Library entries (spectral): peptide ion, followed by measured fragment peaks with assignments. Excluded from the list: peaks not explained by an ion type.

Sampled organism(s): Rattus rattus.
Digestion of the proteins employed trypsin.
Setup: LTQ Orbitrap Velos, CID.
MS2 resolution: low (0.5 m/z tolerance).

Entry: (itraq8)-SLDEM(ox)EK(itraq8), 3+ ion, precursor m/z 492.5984
364.30 26 a1+ or y3++
392.31 27 b1+
419.73 9 y4-H2O++
428.75 9 y4++
439.96 18 b5-H2O++
448.94 31 b5++
451.43 100 y1+
452.43 14 y1+ isotope
504.41 14 b6-H2O++
505.35 38 b2+
506.35 6 b2+ isotope
513.41 30 b6++
562.39 15 y2-H2O+
580.40 66 y2+
581.39 12 y2+ isotope
602.40 4 b3-H2O+
620.42 48 b3+
621.39 8 b3+ isotope
727.45 7 y3+
749.48 31 b4+
750.49 9 b4+ isotope
896.53 8 b5+
897.52 4 b5+ isotope
Est. probability: 99%

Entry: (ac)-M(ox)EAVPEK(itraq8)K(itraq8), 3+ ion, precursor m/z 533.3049
319.21 2 b2+
390.26 14 b3+
391.26 1 b3+ isotope
451.45 2 y1+
489.25 21 b4+
490.26 4 b4+ isotope
555.57 100 y4++
605.02 5 y5++
640.59 2 y6++
705.18 9 y7++
Est. probability: 99%

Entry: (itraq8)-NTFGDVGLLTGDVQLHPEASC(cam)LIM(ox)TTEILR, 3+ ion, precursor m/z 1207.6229
419.31 9 b1+
839.54 60 b5+
840.61 20 b5+ isotope
918.24 10 b15++
938.60 24 b6+
939.61 9 b6+ isotope
986.81 25 b16++
995.65 22 b7+
996.68 10 b7+ isotope
1064.44 12 y18++
1108.71 39 b8+
1109.66 26 b8+ isotope
1169.80 8 b20-H2O++
1221.79 26 b9+
1222.77 19 b9+ isotope
1322.71 13 b10+
1352.78 11 y11+
1372.03 13 b23++
1423.75 9 y12+
1477.99 11 y27++
1494.79 34 b12+
1593.92 20 b13+
1594.89 13 b13+ isotope
1632.82 8 y14-NH3+
1649.78 98 y14+
1650.78 100 y14+ isotope
1721.95 21 b14+
1786.94 15 y15+
1787.93 15 y15+ isotope
1835.22 35 b15+
1836.11 32 b15+ isotope
Est. probability: 99%

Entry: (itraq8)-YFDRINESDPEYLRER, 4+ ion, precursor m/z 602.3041
368.85 9 y5++
468.38 3 b1+
481.87 100 y7++
621.79 2 b7++
714.08 3 b9-H2O++
719.48 4 y5-NH3+
723.01 82 b9++
730.44 5 b3+
731.50 1 b3+ isotope
744.88 2 b15+++
836.05 2 b11++
Est. probability: 99%